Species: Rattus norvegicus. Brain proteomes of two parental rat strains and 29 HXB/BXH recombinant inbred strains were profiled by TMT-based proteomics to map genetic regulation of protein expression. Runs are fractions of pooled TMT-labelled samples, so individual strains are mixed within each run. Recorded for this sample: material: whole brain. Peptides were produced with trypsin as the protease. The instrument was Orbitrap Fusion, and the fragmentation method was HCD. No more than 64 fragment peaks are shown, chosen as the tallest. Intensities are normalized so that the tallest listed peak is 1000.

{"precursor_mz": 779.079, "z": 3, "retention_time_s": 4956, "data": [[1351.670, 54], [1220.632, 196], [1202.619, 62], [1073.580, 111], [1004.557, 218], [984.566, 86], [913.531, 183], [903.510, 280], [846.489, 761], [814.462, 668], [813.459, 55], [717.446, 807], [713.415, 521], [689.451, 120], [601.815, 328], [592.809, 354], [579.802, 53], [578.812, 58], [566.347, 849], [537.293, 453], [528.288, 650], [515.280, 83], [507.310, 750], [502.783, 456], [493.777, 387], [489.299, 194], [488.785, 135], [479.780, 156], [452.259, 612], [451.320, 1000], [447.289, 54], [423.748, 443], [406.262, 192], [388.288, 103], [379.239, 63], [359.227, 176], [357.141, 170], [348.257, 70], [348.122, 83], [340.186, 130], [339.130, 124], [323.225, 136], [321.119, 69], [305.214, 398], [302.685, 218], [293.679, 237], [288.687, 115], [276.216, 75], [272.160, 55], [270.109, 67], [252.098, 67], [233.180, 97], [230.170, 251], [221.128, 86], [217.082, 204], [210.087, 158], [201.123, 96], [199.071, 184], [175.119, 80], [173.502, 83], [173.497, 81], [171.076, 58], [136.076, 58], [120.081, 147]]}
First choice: [TMTpro]-TTPLEGTSEMAVTFDK[TMTpro], almost certain, 99%
Molecular formula: C90[13C]14H169N19[15N]4O34S
Calculated monoisotopic mass: 2334.2274 Da
Bonds covered: 13 of 15
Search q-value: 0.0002
Protein's organism: Rattus norvegicus
Measured neutral mass: 2334.215 Da
Stretches of unproven order: P3-L4, S8-E9
Peak identities: Imm-F 120.081, internal SE-H2O 199.071, internal VT 201.123, internal SE 217.082, internal AVT 272.160, tag ion 305.214, internal PLE 340.186, internal SEM 348.122, b1 406.262, y1 451.320, b2-H2O 489.299, b2 507.310, y2 566.347, a4 689.451, y3 713.415, b4 717.446, y4 814.462, b5 846.489, b6 903.510, y5 913.531, y6 984.566, b7 1004.557, b8-H2O 1073.580, b9-H2O 1202.619, b9 1220.632, b10 1351.670